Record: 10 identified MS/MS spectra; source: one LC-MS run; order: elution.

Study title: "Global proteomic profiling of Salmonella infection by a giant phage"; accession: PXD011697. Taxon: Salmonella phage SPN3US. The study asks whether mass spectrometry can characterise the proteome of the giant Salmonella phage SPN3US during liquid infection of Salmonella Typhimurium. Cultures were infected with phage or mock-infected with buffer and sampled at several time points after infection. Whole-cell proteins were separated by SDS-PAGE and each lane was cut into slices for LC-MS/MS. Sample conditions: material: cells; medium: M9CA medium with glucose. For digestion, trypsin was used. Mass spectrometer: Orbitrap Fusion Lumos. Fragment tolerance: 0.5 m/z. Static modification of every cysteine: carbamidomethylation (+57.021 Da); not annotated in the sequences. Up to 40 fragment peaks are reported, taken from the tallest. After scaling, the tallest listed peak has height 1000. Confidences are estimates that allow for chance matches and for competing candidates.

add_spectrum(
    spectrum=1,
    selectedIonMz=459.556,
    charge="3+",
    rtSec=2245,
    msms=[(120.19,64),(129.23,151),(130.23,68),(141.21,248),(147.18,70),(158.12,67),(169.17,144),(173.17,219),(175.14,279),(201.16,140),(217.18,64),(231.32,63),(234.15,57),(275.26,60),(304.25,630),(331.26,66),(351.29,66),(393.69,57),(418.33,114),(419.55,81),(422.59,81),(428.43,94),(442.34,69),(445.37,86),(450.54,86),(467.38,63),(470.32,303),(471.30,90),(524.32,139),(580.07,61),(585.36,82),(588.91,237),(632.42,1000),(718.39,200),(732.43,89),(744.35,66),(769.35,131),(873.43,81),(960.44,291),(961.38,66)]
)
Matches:
#1 ISENFPNRDER, 99%
Fragment annotation: 175.14 (y1) | 304.25 (y2) | 393.69 (y6 2+) | 467.38 (y7 2+) | 524.32 (y8 2+) | 588.91 (y9 2+) | 632.42 (y10 2+) | 201.16 (b2) | 158.12 (y1-NH3) | 769.35 (y6-NH3) | 173.17 (a2) | 120.19 (imm(F))

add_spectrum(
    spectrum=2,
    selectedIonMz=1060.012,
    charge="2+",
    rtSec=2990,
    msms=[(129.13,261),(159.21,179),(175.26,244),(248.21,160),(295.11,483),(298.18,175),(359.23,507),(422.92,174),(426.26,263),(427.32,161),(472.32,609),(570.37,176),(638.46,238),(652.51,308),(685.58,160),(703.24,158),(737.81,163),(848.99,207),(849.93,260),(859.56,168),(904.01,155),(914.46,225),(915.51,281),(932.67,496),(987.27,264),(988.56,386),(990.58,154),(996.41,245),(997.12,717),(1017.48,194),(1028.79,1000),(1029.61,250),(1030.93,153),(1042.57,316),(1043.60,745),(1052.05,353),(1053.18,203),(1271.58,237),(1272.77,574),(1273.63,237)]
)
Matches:
#1 M(ox)M(ox)QPSIKPADEGSAGDIIAR, 90%
Fragment annotation: 175.26 (y1) | 359.23 (y3) | 472.32 (y4) | 859.56 (y9) | 988.56 (y10) | 1271.58 (y13) | 848.99 (y17 2+) | 295.11 (b2) | 570.37 (y5-NH3) | 904.01 (y18-H2O 2+) | 703.24 (b6-NH3)

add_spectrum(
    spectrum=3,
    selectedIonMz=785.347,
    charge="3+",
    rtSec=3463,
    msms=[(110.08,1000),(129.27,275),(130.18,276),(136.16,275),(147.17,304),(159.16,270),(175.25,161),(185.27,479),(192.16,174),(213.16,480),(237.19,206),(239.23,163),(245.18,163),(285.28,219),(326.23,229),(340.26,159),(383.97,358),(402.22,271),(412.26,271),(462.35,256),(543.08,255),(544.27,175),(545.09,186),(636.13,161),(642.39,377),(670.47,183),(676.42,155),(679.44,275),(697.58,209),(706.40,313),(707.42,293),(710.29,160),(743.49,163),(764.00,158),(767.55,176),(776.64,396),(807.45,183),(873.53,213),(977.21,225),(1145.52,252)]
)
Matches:
#1 YTHFDAGTHGFNAQTPM(ox)WEK, 90%
Fragment annotation: 147.17 (y1) | 462.35 (y3) | 706.40 (y5) | 807.45 (y6) | 977.21 (y17 2+) | 697.58 (y18 3+) | 402.22 (b3) | 412.26 (b11 3+) | 710.29 (b13 2+) | 873.53 (b16 2+) | 130.18 (y1-NH3) | 237.19 (a2) | 110.08 (imm(H)) | 136.16 (imm(Y)) | 159.16 (imm(W))

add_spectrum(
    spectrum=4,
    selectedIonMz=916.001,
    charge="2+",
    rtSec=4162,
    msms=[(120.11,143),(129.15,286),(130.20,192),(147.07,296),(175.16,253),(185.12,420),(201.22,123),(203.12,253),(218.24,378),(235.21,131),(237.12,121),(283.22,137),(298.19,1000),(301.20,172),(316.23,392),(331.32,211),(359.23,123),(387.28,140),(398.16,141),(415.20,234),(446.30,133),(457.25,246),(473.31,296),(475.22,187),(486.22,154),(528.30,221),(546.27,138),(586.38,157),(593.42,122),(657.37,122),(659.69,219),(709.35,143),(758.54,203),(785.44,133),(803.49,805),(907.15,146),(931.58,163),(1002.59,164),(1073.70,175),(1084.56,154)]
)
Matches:
#1 TTLVNNDAAKPLFDIAK, 99%
Fragment annotation: 147.07 (y1) | 218.24 (y2) | 331.32 (y3) | 446.30 (y4) | 593.42 (y5) | 803.49 (y7) | 931.58 (y8) | 1002.59 (y9) | 1073.70 (y10) | 203.12 (b2) | 316.23 (b3) | 415.20 (b4) | 129.15 (y1-H2O) | 201.22 (y2-NH3) | 785.44 (y7-H2O) | 185.12 (b2-H2O) | 298.19 (b3-H2O) | 175.16 (a2) | 387.28 (a4) | 758.54 (y14 2+ or b7) | 907.15 (precursor-H2O 2+) | 120.11 (imm(F))

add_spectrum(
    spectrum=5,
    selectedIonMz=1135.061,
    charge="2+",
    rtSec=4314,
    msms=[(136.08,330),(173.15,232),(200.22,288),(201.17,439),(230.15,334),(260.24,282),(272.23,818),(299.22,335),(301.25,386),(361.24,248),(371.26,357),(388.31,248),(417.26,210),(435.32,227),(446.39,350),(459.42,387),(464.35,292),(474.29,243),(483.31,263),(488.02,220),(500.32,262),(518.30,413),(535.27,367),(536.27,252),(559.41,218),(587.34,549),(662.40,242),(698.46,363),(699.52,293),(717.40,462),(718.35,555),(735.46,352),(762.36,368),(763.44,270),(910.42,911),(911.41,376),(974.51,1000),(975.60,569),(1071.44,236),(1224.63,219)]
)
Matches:
#1 SLAYTQAVFAQDPDGM(ox)VAQIK, 99%
Fragment annotation: 260.24 (y2) | 388.31 (y3) | 459.42 (y4) | 762.36 (y7) | 974.51 (y9) | 201.17 (b2) | 272.23 (b3) | 435.32 (b4) | 536.27 (b5) | 735.46 (b7) | 371.26 (y3-NH3) | 417.26 (b4-H2O) | 518.30 (b5-H2O) | 717.40 (b7-H2O) | 173.15 (a2) | 718.35 (b7-NH3 or y13 2+) | 136.08 (imm(Y)) | 975.60 (y9 isotope)

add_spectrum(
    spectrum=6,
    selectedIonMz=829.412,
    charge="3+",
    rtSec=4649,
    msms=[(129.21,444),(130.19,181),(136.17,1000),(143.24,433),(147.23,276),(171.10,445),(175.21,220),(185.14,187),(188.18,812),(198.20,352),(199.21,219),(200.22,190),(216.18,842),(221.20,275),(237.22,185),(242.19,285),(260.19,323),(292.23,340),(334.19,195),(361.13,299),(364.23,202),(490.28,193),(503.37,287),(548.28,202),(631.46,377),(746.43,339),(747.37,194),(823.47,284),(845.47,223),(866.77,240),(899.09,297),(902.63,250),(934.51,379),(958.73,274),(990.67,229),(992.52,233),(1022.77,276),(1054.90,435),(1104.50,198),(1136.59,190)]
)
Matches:
#1 NTYGALASM(ox)ELAQQFVDKNELK, 90%
Fragment annotation: 147.23 (y1) | 260.19 (y2) | 503.37 (y4) | 631.46 (y5) | 746.43 (y6) | 845.47 (y7) | 990.67 (y17 2+) | 1054.90 (y19 2+) | 216.18 (b2) | 129.21 (y1-H2O) | 242.19 (y2-H2O) | 198.20 (b2-H2O) | 361.13 (b3-H2O) | 490.28 (b5-NH3) | 188.18 (a2) | 992.52 (y8 or b18 2+) | 823.47 (precursor-H2O 3+) | 136.17 (imm(Y)) | 747.37 (y6 isotope)

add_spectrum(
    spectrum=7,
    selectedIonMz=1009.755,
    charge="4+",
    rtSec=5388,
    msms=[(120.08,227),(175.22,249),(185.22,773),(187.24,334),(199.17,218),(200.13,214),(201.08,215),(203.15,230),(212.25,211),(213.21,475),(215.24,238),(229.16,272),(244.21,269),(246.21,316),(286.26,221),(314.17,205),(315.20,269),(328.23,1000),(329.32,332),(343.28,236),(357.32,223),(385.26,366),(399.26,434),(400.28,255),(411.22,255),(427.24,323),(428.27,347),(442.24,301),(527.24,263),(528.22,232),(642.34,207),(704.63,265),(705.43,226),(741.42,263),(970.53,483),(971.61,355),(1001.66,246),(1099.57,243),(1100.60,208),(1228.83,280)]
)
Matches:
#1 LVDVAQDLVVTEDDCGTHEGILM(ox)TPVIEGGDVKEPLR, 90%
Fragment annotation: 175.22 (y1) | 385.26 (y3) | 642.34 (y5) | 970.53 (y9) | 1099.57 (y10) | 213.21 (b2) | 328.23 (b3) | 427.24 (b4) | 185.22 (a2) | 399.26 (a4) | 741.42 (b7 or y6) | 971.61 (y9 isotope) | 1100.60 (y10 isotope)

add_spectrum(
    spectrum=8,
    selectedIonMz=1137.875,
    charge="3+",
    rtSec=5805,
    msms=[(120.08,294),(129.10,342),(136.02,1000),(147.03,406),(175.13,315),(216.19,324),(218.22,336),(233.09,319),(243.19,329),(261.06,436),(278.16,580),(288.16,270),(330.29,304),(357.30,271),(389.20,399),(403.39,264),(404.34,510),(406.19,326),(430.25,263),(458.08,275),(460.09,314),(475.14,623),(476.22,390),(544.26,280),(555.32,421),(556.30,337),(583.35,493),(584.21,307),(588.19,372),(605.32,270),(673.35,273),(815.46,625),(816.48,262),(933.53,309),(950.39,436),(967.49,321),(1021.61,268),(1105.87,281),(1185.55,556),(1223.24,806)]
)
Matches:
#1 YNQSGGFNVPYGQHPNGVYFPEEEILAWAK, 90%
Fragment annotation: 147.03 (y1) | 218.22 (y2) | 404.34 (y3) | 475.14 (y4) | 588.19 (y5) | 1185.55 (y10) | 1223.24 (y21 2+) | 278.16 (b2) | 406.19 (b3) | 967.49 (b9) | 129.10 (y1-H2O) | 458.08 (y4-NH3) | 1105.87 (b20-NH3 2+) | 120.08 (imm(F)) | 136.02 (imm(Y))

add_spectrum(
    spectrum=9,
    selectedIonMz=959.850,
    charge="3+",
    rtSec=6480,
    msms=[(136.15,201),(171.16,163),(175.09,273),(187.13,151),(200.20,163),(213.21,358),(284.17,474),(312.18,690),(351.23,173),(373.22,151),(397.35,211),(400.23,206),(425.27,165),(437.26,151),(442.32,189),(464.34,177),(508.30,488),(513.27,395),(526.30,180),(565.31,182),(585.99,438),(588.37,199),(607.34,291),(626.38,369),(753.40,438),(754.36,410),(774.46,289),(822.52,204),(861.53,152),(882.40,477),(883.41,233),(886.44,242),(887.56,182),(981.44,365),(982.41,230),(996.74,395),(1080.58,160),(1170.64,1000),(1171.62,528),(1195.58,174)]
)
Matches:
#1 IAAEGALPYPPGVLCVVPGEIWGGSVLR, 90%
Fragment annotation: 175.09 (y1) | 588.37 (y6) | 774.46 (y7) | 887.56 (y8) | 1170.64 (y11) | 585.99 (y11 2+) | 996.74 (y19 2+) | 442.32 (b5) | 513.27 (b6) | 626.38 (b7) | 886.44 (b9) | 1080.58 (b11) | 136.15 (imm(Y)) | 1171.62 (y11 isotope)

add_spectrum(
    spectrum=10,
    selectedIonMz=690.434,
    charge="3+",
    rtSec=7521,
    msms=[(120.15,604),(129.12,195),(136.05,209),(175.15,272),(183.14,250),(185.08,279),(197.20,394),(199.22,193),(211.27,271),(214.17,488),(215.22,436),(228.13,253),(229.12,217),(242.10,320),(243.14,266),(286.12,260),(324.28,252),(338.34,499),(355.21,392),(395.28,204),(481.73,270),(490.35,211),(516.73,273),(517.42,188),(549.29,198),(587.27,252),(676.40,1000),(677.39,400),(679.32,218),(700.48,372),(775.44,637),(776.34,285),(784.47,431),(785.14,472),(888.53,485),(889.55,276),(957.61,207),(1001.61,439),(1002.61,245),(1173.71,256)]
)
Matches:
#1 QLLFPLLATALIVPYLKR, 99%
Fragment annotation: 175.15 (y1) | 676.40 (y5) | 775.44 (y6) | 888.53 (y7) | 1001.61 (y8) | 1173.71 (y10) | 587.27 (y10 2+) | 679.32 (y12 2+) | 784.47 (y14 2+) | 242.10 (b2) | 355.21 (b3) | 286.12 (y2-NH3) | 490.35 (b9-H2O 2+) | 214.17 (a2) | 120.15 (imm(F)) | 136.05 (imm(Y)) | 677.39 (y5 isotope) | 776.34 (y6 isotope) | 889.55 (y7 isotope) | 1002.61 (y8 isotope)